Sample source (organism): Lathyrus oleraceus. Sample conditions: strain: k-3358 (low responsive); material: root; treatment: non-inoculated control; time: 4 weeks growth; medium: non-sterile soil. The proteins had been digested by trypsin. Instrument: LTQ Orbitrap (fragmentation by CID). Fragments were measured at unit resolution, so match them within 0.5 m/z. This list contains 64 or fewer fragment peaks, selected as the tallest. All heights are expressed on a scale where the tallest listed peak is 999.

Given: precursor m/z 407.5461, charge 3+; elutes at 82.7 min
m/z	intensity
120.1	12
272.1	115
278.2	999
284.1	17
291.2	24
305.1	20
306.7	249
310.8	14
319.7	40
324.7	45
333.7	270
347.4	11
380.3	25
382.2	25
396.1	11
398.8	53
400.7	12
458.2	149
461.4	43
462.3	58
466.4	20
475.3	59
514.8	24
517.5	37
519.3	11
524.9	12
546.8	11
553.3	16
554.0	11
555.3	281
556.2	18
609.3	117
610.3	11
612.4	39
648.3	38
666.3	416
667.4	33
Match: KAFDFGPWPR, probability 0.99
Chemical formula: C60H81N15O13; Error: +2.2 ppm; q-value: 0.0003; Protein: aldehyde dehydrogenase (NAD(+)) (KIW84_043710, A0A9D5APG0); Protein positions: 109-118; Stretches of unproven order: K1-D4, P9-R10
Matched peaks:
120.1	12	?
272.1	115	y2
278.2	999	y4 2+
284.1	17	?
291.2	24	?
305.1	20	b5 2+
306.7	249	y5 2+
310.8	14	?
319.7	40	?
324.7	45	b6-H2O 2+
333.7	270	b6 2+
347.4	11	?
380.3	25	y6 2+
382.2	25	b7 2+
396.1	11	?
398.8	53	?
400.7	12	?
458.2	149	y3
461.4	43	?
462.3	58	b4
466.4	20	b8-H2O 2+
475.3	59	b8 2+
514.8	24	b9-H2O 2+
517.5	37	?
519.3	11	?
524.9	12	?
546.8	11	?
553.3	16	?
554.0	11	?
555.3	281	y4
556.2	18	y4 13C
609.3	117	b5
610.3	11	b5 13C
612.4	39	y5
648.3	38	b6-H2O
666.3	416	b6
667.4	33	b6 13C